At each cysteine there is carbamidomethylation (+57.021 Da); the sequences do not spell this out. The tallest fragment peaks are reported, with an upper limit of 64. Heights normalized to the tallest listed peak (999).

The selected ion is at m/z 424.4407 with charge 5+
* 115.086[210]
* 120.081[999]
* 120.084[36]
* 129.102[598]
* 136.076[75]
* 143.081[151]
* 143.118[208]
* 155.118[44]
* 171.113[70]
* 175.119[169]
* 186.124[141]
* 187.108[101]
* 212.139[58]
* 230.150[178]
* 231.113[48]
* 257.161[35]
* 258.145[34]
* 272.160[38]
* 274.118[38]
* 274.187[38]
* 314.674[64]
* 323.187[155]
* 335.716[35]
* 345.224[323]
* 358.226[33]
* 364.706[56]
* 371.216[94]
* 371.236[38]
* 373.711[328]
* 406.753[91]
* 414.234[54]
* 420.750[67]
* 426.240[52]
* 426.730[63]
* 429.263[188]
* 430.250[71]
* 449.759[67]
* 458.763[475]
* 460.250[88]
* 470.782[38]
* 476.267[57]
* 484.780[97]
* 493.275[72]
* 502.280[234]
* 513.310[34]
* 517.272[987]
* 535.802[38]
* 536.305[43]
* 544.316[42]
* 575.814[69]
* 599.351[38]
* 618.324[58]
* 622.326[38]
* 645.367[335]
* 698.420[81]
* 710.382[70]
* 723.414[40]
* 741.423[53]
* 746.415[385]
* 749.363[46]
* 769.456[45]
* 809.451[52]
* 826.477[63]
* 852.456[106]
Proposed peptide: AAGKGKLDVQFSGLTKGDAVR
Certainty: 99%
Monoisotopic mass: 2117.1593 Da | Mass error: +3.7 ppm | Share of listed intensity explained: 75% | Bond coverage: 15 of 20 | Protein: Filamin-A (FLNA, P21333) | Protein positions: 901-921 | Species: Homo sapiens | Precursor neutral mass: 2117.167 Da | Order taken from the database: G3-K6, L7-D8
What each peak is:
- imm(F), 120.081
- y5, 517.272
- y9 2+, 458.763
- y7, 746.415
- y6, 645.367
- y7 2+, 373.711
- y3, 345.224
- y10 2+, 502.280
- a2, 115.086
- int(GL-CO), 143.118
- int(TK), 230.150
- y1, 175.119
- y6 2+, 323.187
- b2, 143.081
- int(GK), 186.124
- b10 2+, 484.780
- b8 2+, 371.216
- y4, 460.250
- y10-H2O 2+, 493.275
- y8 2+, 430.250
- int(GL), 171.113
- y11 2+, 575.814
- y9-H2O 2+, 449.759
- b9 2+, 420.750
- y6-NH3 2+, 314.674
- int(TK-H2O), 212.139
- b10-NH3 2+, 476.267
- y7-H2O 2+, 364.706
- int(GKLD), 414.234
- b8, 741.423
- b8-H2O, 723.414
- int(GLT), 272.160
- y2, 274.187
- b6 2+, 257.161
- int(SGL), 258.145
- b6, 513.310

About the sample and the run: organism=Homo sapiens. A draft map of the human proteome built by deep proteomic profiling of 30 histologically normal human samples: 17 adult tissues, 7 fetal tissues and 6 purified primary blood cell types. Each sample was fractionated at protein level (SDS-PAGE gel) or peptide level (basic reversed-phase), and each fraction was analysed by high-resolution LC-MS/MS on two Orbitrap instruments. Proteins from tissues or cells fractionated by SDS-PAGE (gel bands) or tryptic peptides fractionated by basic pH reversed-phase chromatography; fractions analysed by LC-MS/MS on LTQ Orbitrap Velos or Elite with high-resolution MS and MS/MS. Sample conditions: clinical group: histologically normal; time: adult; material: gallbladder; extract: basic reversed-phase peptide fractionation; method: basic reversed-phase fractionation, LTQ Orbitrap Elite; fraction: 12. Proteolysis: trypsin. Spectra were acquired by HCD fragmentation.